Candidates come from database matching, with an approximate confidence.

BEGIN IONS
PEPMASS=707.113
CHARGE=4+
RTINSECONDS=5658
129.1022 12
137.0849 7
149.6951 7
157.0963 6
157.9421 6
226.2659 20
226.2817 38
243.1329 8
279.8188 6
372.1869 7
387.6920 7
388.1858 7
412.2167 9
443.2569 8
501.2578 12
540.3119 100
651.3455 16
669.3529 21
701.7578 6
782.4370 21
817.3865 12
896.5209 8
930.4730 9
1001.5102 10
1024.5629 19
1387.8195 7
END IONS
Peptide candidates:
#1 GVQSQAM(+15.99)VLAASSADGAQLELLEPPAGAK 0.90
Modifications: oxidation on M7
Chemical formula: C120H201N33O43S
Matched intensity: 64%
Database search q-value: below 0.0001
Protein: methionine--tRNA ligase (CHLRE_02g087950v5, A0A2K3E124)
Location: 883-911
Protein's organism: Chlamydomonas reinhardtii
Measured neutral mass: 2824.423 Da
Stretches of unproven order: G1-V2, Q3-S4, Q5-V8, A11-L19, E20-L21, P25-K29
Fragment matches:
- y6, 540.3119
- y7, 669.3529
- y8, 782.4370
- y10, 1024.5629
- y7-H2O, 651.3455
- b8, 817.3865
- a2, 129.1022
- b10, 1001.5102
- b9, 930.4730
- y5, 443.2569
- internal LE, 243.1329
- b4, 372.1869
- b2, 157.0963

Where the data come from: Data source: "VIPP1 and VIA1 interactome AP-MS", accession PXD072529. Organisms in this study: Synechocystis sp. PCC 6803 and Chlamydomonas reinhardtii. Sample details: extract: co-immunoprecipitation eluate, in-gel trypsin digest. Protease for the digest: trypsin. MS/MS fragmentation: HCD.